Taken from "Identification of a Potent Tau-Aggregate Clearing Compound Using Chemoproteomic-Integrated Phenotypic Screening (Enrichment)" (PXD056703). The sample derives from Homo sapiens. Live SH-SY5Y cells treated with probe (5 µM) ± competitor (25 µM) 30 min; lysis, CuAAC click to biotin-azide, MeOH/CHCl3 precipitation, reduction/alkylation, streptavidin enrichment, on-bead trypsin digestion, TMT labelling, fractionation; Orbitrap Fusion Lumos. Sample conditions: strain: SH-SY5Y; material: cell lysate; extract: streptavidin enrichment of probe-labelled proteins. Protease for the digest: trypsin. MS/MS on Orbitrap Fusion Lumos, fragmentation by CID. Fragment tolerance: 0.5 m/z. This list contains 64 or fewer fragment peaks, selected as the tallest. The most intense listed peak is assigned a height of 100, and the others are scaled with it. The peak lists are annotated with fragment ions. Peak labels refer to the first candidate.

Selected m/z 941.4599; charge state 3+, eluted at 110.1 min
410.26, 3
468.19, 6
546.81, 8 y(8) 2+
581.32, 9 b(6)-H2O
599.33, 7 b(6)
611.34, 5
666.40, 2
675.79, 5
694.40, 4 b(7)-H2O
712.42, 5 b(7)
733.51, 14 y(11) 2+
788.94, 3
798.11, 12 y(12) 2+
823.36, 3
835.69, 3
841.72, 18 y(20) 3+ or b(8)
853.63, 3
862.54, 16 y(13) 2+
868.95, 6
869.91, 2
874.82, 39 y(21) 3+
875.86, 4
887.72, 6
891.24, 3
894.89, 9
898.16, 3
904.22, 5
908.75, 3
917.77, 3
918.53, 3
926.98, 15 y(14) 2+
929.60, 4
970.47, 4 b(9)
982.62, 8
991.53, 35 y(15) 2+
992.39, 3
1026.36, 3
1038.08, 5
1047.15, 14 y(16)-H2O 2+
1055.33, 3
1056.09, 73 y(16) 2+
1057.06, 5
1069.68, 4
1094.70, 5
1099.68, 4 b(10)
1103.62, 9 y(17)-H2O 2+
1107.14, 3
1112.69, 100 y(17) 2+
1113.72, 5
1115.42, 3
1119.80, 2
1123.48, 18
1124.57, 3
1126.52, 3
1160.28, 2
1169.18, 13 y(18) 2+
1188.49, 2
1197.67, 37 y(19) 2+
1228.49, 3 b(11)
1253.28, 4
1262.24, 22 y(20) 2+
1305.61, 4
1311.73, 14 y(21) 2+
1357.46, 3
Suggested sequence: SIVEGIIEEEEEDEEGSESISK[+229.1629]R
Certainty: secure
Other possibilities: -
Modifications: a TMT 6/10/11-plex tag on K22
Chemical formula: C114[13C]4H193N28[15N]O50
Mass error: +0.8 ppm
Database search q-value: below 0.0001
Source protein: Protein phosphatase methylesterase 1 (PPME1, Q9Y570)
Taxon: Homo sapiens
Residues whose order the peaks leave open: S1-I2, D13-E15, G16-R23